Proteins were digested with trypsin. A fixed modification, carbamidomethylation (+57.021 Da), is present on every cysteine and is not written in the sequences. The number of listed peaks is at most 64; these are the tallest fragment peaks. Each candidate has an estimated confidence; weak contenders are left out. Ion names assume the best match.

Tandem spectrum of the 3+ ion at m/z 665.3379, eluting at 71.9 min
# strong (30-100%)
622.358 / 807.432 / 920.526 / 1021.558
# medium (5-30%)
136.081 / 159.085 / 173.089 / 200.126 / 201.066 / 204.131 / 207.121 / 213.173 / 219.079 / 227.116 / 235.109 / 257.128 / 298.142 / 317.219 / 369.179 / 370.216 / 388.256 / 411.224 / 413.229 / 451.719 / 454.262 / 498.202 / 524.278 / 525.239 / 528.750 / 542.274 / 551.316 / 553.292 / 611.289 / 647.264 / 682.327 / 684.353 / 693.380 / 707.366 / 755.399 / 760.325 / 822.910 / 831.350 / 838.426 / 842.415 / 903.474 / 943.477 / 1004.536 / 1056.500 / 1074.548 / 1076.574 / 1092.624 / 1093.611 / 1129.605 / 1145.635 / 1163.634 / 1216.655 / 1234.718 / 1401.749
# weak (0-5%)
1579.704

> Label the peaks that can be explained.
y2+: 204.131
y3+: 317.219
y4+: 388.256
y5+: 551.316
y6+: 622.358
y7+: 693.380
y8+: 807.432
y9+: 920.526
y10+: 1021.558
y11+: 1092.624
y12+: 1163.634
y13+: 1234.718
b2+: 219.079
b6+: 647.264
b7+: 760.325
b8+: 831.350
y9-NH3+: 903.474
y10-NH3+: 1004.536
y11-H2O+: 1074.548
y12-H2O+: 1145.635
y13-H2O+: 1216.655
y15-NH3+: 1401.749
b2-H2O+: 201.066
b11-H2O+: 1056.500
int. AT: 173.089
int. AY: 235.109
int. NAA: 257.128
int. PEA: 298.142
int. PEAL: 411.224
int. PEALAA: 553.292
y11+ iso1: 1093.611

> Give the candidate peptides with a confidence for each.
{"MSMPEALAAATINAAYALGK": "very high"}

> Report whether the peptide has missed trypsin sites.
Count: 0.

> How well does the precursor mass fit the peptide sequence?
Theory gives m/z 665.3410; the error is then -4.7 ppm.

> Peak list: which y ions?
y2, y3, y4, y5, y6, y7, y8, y9, y10, y11, y12 and y13.

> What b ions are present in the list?
b2, b6, b7 and b8.